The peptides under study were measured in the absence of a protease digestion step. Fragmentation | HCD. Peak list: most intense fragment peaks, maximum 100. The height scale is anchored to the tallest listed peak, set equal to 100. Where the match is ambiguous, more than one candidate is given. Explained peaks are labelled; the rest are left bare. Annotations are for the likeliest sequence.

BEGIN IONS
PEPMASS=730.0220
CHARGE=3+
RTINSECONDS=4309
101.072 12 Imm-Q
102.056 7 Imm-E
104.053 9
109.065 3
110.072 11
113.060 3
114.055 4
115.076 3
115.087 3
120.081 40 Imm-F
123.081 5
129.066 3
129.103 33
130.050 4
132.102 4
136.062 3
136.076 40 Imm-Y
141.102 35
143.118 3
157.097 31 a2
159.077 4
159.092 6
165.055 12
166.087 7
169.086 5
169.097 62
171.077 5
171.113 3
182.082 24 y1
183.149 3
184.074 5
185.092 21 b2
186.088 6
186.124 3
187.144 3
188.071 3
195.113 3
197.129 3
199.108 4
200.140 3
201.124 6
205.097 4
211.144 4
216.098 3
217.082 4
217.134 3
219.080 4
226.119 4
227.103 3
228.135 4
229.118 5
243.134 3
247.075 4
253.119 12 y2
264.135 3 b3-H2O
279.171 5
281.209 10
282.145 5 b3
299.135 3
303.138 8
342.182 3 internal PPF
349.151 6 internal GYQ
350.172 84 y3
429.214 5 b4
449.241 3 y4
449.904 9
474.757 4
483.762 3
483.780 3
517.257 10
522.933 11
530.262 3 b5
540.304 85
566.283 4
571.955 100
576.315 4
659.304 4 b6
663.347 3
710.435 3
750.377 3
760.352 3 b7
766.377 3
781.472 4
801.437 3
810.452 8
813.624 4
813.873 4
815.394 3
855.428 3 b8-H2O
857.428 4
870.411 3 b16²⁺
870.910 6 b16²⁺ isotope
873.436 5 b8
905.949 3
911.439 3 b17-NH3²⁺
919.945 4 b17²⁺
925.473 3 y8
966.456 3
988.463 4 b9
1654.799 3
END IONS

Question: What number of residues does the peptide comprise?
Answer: The peptide is 20 residues long.

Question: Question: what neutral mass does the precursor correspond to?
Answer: 2187.044 Da [(m/z − 1.00728) × 3].

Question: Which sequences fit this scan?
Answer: SPPFTETLDTSSKGYQVPAY 0.99

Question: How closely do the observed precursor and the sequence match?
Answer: The m/z should be 730.0197 in theory, so the error is +3.2 ppm.

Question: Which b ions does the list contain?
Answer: b2, b3, b4, b5, b6, b7, b8, b9, b16 and b17.